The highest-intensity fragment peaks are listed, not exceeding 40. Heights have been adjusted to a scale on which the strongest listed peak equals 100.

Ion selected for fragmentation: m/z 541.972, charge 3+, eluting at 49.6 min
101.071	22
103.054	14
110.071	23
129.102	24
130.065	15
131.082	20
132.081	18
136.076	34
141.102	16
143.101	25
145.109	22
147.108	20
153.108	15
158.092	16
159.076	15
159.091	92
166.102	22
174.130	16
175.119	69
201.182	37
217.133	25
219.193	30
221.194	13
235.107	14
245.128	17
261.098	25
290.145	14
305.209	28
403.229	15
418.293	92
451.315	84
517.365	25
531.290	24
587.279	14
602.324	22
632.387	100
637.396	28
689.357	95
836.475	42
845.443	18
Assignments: 632.387 b3, 689.357 y6, 418.293 b1, 175.119 y1, 836.475 b5, 305.209 tag ion, 517.365 b2, 531.290 y4, 602.324 y5, 101.071 immonium Q, 131.082 internal-SA-CO, 845.443 y8, 158.092 y1-NH3, 159.076 internal-SA, 403.229 y3, 290.145 y2
Assignment: (itraq8)-LVDFGVSAQLDR
Chance of being right: 99%
Elemental formula: C65[13C]7H118N19[15N]O22
Bond coverage: 11 of 11
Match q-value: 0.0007
Observed mass: 1622.894 Da
Residues the ladder does not order: none

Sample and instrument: Digested with trypsin. Spectra were acquired on Q Exactive.